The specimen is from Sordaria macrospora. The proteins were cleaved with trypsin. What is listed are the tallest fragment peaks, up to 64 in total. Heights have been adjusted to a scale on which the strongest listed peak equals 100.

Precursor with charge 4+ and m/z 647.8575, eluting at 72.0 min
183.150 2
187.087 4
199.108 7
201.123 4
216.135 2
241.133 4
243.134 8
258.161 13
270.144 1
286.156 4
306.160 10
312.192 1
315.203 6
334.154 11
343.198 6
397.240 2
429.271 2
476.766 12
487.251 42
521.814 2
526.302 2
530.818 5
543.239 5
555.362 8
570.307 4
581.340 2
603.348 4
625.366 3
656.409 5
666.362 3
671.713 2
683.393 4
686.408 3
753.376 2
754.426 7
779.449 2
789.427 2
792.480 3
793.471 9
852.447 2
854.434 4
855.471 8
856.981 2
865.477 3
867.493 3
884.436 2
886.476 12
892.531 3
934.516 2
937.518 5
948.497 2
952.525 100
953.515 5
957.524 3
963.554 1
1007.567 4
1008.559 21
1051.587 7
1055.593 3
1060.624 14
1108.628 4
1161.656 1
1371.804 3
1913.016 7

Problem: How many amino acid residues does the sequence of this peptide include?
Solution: The peptide is 23 residues long.

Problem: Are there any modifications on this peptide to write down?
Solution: Negative.

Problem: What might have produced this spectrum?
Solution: FWLEVPSKDDPITPAVHTPIGIR
Certainty: 90%
Alternative assignments: nothing close

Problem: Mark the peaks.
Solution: 555.36: y5, 656.41: y6 +T, 793.47: y7 +H, 397.24: y7²⁺, 892.53: y8 +V, 963.55: y9 +A, 1060.62: y10 +P, 530.82: y10²⁺, 1161.66: y11 +T, 581.34: y11²⁺, 1371.80: y13 +PI, 686.41: y13²⁺, 865.48: y16²⁺ +KDD, 957.52: y18²⁺ +PS, 671.71: y19³⁺ +V, 334.15: b2 +FW, 521.81: y10-H2O²⁺, 856.98: y16-NH3²⁺, 306.16: a2, 270.14: int(TPA), 312.19: int(PIT), 543.24: int(PSKDD)

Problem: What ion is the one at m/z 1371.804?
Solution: Peak m/z 1371.804 -> y13: the last 13 residues (PITPAVHTPIGIR), charge 1+.